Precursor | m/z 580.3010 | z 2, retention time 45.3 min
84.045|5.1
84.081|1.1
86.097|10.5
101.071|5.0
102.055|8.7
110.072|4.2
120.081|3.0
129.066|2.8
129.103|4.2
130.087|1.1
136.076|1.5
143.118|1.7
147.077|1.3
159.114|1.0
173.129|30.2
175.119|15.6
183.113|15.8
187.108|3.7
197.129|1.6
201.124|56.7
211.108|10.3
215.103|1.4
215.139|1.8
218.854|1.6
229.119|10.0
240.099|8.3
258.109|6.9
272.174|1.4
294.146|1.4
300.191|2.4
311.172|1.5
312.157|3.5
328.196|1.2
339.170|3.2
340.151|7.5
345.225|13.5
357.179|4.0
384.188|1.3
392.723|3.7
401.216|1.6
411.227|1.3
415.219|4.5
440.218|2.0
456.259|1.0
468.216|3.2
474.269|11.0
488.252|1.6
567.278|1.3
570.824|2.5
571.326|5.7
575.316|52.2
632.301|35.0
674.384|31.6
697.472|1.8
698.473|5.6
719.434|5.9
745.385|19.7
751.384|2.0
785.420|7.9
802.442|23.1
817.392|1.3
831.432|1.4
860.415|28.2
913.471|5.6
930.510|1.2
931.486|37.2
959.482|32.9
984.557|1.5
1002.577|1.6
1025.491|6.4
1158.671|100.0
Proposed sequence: TVVDIGSSPER - 99%
Modified residues: none | Calculated mass: 1158.5881 Da | Precursor error: -0.5 ppm | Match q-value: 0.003 | Protein: Zinc finger protein 875 (ZNF875, P10072)
Interpreted peaks: Imm-E-H2O at 84.045, Imm-L/I at 86.097, Imm-E at 102.055, a2 at 173.129, y1 at 175.119, b2-H2O at 183.113, b2 at 201.124, b3 at 300.191, y3-NH3 at 384.188, y3 at 401.216, b4 at 415.219, y4 at 488.252, y6 at 632.301, y7 at 745.385, y8 at 860.415, y9 at 959.482

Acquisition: In terms of species, the sample is from Homo sapiens. Experimental condition: extract: MHC class I immunoprecipitated peptides. Which protease was used? None; the peptides were measured undigested. Which instrument? orbitrap.